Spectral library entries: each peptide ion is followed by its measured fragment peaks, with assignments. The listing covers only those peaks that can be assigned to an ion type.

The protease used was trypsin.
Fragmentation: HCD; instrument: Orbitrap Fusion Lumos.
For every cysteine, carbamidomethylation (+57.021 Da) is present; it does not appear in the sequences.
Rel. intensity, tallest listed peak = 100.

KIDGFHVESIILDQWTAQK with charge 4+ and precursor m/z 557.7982
120.081	18	imm(F)
129.103	37	y1-H2O
130.087	12	y1-NH3
147.113	26	y1
159.092	79	imm(W)
201.124	12	int(SI)
229.119	23	int(ID)
244.094	19	int(DQ)
258.146	20	y2-NH3
275.172	17	y2
346.210	40	y3
372.197	13	y6-H2O^2
447.258	88	y4
463.741	22	b8^2
498.252	50	b9-H2O^2
507.258	74	b9^2
554.794	93	b10-H2O^2
563.800	100	b10^2
620.342	91	b11^2
633.337	91	y5
676.884	19	b12^2
698.363	10	b6
734.397	24	b13^2
744.370	33	y6-NH3
761.395	25	y6
798.427	16	b14^2
859.398	21	y7-NH3
876.422	47	y7
989.505	13	y8
1013.507	13	b9
1126.590	36	b10
1239.673	13	b11
Confidence: 99%

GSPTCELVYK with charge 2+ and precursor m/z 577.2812
84.081	3	imm(K-NH3)
86.097	9	imm(L/I)
117.066	8	a2
129.103	11	y1-H2O
130.087	6	y1-NH3
133.044	4	imm(C(cam))
136.076	9	imm(Y)
145.061	7	b2
147.113	14	y1
171.114	10	int(PT-CO)
185.166	12	int(LV-CO)
199.108	10	int(PT)
213.161	4	int(LV)
224.104	2	b3-H2O
310.178	17	y2
403.166	2	int(CEL)
409.247	5	y3
488.183	4	int(PTCE)
496.252	6	y8-H2O^2
505.257	100	y8^2
522.331	3	y4
568.279	6	prec-H2O^2
601.268	6	int(PTCEL)
651.374	4	y5
700.337	7	int(PTCELV)
811.405	18	y6
912.453	18	y7
1009.506	10	y8
Confidence: 99%

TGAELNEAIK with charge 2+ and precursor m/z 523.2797
84.045	9	imm(E-H2O)
84.081	20	imm(K-NH3)
86.097	26	imm(L/I)
87.056	22	imm(N)
129.103	100	y1-H2O
130.087	12	y1-NH3
131.082	20	a2
147.114	25	y1
159.077	42	b2
212.104	13	b3-H2O
230.115	16	b3
574.322	11	y5
687.406	17	y6
816.449	14	y7
887.486	10	y8
Confidence: 99%

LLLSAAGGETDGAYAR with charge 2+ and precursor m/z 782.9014
136.076	21	imm(Y)
159.077	6	int(SA)
173.129	7	int(LS-CO)
175.120	16	y1
183.113	7	int(LS-H2O)
199.181	72	a2
201.124	14	int(LS)
227.176	79	b2
230.114	7	int(SAA)
246.157	6	y2
254.151	23	int(LSA-H2O)
272.161	9	int(LSA)
340.261	9	b3
343.199	13	int(LSAA)
385.246	10	int(LLSA)
409.221	7	y3
409.283	6	b4-H2O
537.280	42	y5
652.307	10	y6
753.355	22	y7
882.398	10	y8
939.419	29	y9
996.440	100	y10
1067.477	65	y11
1138.516	28	y12
1225.547	44	y13
1338.631	12	y14
Confidence: 99%